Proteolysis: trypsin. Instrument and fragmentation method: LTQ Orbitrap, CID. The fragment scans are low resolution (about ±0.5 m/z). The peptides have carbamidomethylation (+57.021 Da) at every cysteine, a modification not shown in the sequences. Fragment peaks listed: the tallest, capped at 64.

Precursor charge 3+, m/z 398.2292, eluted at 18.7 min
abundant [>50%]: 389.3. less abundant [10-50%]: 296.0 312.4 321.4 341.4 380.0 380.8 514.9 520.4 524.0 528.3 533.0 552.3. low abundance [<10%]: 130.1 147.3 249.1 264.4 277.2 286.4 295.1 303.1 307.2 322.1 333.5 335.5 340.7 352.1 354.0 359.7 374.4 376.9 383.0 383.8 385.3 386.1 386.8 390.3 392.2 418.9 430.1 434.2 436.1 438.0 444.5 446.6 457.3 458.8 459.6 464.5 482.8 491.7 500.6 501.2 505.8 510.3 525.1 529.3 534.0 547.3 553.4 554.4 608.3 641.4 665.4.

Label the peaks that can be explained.
y1 +K 147.3
y3 +LE 389.3
y4 +Y 552.3
y5 +L 665.4
y8^2+ +RDK 533.0
b5 528.3
b6 +L 641.4
b6^2+ 321.4
b6-H2O^2+ 312.4
b9-H2O^2+ 514.9
b9^2+ or y8-H2O^2+ 524.0
y3 isotope 390.3
b5 isotope 529.3
y4 isotope 553.4

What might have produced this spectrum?
1. AGRDKLYLEK 99%

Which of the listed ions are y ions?
y1, y3, y4, y5 and y8.

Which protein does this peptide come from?
Flagellar attachment zone protein 1 conserved domain-containing protein (Tb09.160.1160, Q38FS0), residues 452 to 461; the same sequence is also encoded elsewhere (other genes: 1).